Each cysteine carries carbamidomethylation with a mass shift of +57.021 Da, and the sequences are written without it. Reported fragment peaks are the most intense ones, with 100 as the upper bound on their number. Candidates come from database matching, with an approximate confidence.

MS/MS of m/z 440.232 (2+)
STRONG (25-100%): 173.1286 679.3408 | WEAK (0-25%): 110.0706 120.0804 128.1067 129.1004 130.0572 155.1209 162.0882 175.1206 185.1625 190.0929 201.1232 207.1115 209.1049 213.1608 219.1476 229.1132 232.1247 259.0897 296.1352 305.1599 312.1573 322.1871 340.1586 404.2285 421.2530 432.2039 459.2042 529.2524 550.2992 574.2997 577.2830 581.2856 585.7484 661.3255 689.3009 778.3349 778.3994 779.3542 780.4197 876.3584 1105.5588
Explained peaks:
m/z 120.0804: imm(F)
m/z 173.1286: a2+
m/z 175.1206: y1+
m/z 201.1232: b2+
m/z 305.1599: y2-NH3+
m/z 312.1573: b3-H2O+
m/z 322.1871: y2+
m/z 404.2285: y3-NH3+
m/z 421.2530: y3+
m/z 459.2042: b4+
m/z 550.2992: y4+
m/z 661.3255: y5-H2O+
m/z 679.3408: y5+
m/z 778.3994: y6+
Match: TVEEVFR, probability 99%
Mods: none
Intensity explained: 78%
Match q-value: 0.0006

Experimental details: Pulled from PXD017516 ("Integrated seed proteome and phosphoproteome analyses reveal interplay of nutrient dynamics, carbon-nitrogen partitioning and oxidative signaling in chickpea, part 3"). Taxon: Cicer arietinum. Enzyme: trypsin. The mass spectrometer was TripleTOF 6600.